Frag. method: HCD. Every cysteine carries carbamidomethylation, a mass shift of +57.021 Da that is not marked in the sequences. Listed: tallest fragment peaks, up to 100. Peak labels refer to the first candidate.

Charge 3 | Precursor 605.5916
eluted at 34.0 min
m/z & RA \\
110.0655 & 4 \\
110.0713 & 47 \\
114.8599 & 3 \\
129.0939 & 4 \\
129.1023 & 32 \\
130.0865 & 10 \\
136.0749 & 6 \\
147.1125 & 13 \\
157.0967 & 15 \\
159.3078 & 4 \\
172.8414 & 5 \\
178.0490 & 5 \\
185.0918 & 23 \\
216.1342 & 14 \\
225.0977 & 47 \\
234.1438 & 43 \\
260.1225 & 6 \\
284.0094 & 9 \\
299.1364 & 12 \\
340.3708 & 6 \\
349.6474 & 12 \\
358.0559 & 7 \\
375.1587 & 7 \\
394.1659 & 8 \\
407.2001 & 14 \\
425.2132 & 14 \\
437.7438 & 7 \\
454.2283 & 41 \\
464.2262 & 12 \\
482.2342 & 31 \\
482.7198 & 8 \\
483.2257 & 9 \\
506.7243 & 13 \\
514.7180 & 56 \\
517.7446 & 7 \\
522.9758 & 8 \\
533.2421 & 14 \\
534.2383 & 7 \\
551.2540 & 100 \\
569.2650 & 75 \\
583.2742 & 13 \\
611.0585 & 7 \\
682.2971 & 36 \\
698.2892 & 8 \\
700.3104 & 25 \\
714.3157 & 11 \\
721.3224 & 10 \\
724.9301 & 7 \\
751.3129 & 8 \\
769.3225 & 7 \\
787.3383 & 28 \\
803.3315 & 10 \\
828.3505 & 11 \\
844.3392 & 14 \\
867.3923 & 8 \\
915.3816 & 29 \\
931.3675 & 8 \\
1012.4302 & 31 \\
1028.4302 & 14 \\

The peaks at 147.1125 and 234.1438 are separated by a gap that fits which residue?
The spacing of 87.0313 matches serine (S), whose residue mass is 87.0320.

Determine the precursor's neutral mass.
By the relation M = (m/z − 1.00728) × 3, M is 1813.753 Da.

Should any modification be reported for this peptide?
Yes. The peptide carries the following: oxidation on M12.

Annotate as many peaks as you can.
| m/z | ion |
|---|---|
| 147.1125 | y1 |
| 234.1438 | y2 |
| 454.2283 | y4 |
| 583.2742 | y5 |
| 844.3392 | y7 |
| 1028.4302 | y9 |
| 514.7180 | y9^2 |
| 225.0977 | b2 |
| 425.2132 | b4 |
| 482.2342 | b5 |
| 569.2650 | b6 |
| 700.3104 | b7 |
| 787.3383 | b8 |
| 129.1023 | y1-H2O |
| 130.0865 | y1-NH3 |
| 216.1342 | y2-H2O |
| 482.7198 | y9-CH4SO^2 |
| 407.2001 | b4-H2O |
| 464.2262 | b5-H2O |
| 551.2540 | b6-H2O |
| 682.2971 | b7-H2O |
| 769.3225 | b8-H2O |
| 157.0967 | int(SP-CO) |
| 185.0918 | int(SP) |
| 299.1364 | int(PSN) |
| 110.0713 | imm H |
| 136.0749 | imm Y |
| 483.2257 | y9-CH4SO^2 M+1 |

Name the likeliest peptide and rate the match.
1. HSSLGSMSPSNM[Oxidation]EGYSK | 95%

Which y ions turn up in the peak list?
y1, y2, y4, y5, y7 and y9.

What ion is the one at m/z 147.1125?
m/z 147.1125: y1, the last residue (K), charge 1+.

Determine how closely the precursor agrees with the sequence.
The computed m/z is 605.5943; the error is therefore -4.5 ppm.